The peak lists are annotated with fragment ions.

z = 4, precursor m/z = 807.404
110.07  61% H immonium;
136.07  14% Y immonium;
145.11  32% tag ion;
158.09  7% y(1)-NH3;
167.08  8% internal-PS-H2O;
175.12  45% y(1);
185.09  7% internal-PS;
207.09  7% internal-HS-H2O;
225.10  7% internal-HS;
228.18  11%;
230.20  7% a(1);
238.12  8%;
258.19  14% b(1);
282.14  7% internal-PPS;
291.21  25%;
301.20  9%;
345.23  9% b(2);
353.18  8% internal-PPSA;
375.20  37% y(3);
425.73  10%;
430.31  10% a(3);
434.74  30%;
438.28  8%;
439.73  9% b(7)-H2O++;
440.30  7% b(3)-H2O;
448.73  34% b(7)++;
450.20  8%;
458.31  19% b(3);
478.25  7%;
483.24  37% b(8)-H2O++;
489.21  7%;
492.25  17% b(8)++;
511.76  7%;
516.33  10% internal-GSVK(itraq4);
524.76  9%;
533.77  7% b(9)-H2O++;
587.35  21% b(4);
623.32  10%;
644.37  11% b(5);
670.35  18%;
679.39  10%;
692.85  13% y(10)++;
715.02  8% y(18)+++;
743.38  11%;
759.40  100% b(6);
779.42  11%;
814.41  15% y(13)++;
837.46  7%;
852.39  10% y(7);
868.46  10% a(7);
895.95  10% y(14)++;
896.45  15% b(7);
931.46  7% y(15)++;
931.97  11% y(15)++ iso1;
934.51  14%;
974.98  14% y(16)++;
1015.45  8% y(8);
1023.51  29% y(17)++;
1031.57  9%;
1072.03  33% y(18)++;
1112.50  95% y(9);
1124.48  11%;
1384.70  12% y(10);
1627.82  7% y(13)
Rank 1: (itraq4)-LSLEGDHSTPPSAYGSVK(itraq4)PYTNFDAER, high
Modified residues: an iTRAQ 4-plex tag on the N-terminus and an iTRAQ 4-plex tag on K18 | Chemical formula: C137[13C]6H216N36[15N]2O47 | Theoretical neutral mass: 3225.5822 Da | Intensity explained: 78% | Bonds covered: 20 of 26 | Protein: Annexin A2 (Anxa2, P07356) | Protein positions: 11-37 | Protein's organism: Mus musculus | Observed mass: 3225.587 Da | Order taken from the database: G15-V17, T21-D24, A25-E26

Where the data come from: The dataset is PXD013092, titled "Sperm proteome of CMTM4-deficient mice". Sample source (organism): Mus musculus. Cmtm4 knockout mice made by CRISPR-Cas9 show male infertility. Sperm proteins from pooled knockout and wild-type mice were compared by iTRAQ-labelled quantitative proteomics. Enzyme used for proteolysis: trypsin. Instrument = Q Exactive.